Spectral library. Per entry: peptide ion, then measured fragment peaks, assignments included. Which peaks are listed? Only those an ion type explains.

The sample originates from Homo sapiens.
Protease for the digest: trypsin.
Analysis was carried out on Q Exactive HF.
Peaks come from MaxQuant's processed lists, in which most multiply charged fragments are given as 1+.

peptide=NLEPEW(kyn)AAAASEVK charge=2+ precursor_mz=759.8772
* (147.113,217) y1
* (199.107,153) internal EP-CO
* (200.139,930) a2
* (201.124,162) internal EV-CO
* (211.106,363) b2-NH3
* (227.102,182) internal EP
* (228.134,758) b2
* (229.117,103) internal EV
* (243.134,128) internal LE
* (246.182,95) y2
* (339.163,152) b3-H2O
* (340.149,119) b3-NH3
* (357.176,436) b3
* (417.175,194) internal PEW(kyn)
* (462.252,89) y4
* (533.292,116) y5
* (604.322,245) y6
* (675.363,213) y7
* (746.398,151) y8
* (936.465,145) y9
* (1065.517,100) y10
* (1144.552,105) y11-H2O
* (1162.570,1000) y11
Estimated confidence: 90%

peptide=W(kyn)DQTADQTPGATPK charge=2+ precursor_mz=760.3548
* (147.113,71) y1
* (155.081,23) internal PG
* (163.087,396) a1
* (173.092,21) internal TA
* (187.071,16) internal AD
* (212.103,67) internal QT-H2O
* (226.118,47) internal PGA
* (226.154,93) y2-H2O
* (230.113,60) internal QT
* (244.092,79) internal DQ
* (244.166,459) y2
* (306.109,69) b2
* (309.155,110) internal QTP-H2O
* (327.166,185) internal QTP
* (345.141,63) internal DQT
* (345.213,222) y3
* (416.176,77) internal DQTA
* (417.135,31) b3-NH3
* (434.167,143) b3
* (473.268,37) y5
* (518.187,45) b4-NH3
* (535.214,18) b4
* (552.315,157) y6-H2O
* (570.325,1000) y6
* (588.239,19) b5-H2O
* (589.229,14) b5-NH3
* (598.796,57) y12-H2O 2+
* (599.290,18) y12-NH3 2+
* (671.377,276) y7
* (781.428,30) y8-H2O
* (782.404,138) y8-NH3
* (799.429,177) y8
* (896.438,46) y9-H2O
* (914.462,338) y9
* (985.494,403) y10
* (1086.544,259) y11
* (1196.580,86) y12-H2O
* (1214.589,46) y12
* (1329.625,201) y13
Estimated confidence: 90%

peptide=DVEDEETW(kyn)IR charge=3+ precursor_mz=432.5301
* (158.093,101) y1-NH3
* (175.119,543) y1
* (187.108,1000) a2
* (215.103,168) b2
* (288.203,358) y2
* (459.172,45) b4
* (461.253,155) y3-NH3
* (478.276,240) y3
* (579.324,316) y4
* (690.356,55) y5-H2O
* (691.346,42) y5-NH3
* (708.361,194) y5
* (837.410,54) y6
Estimated confidence: 90%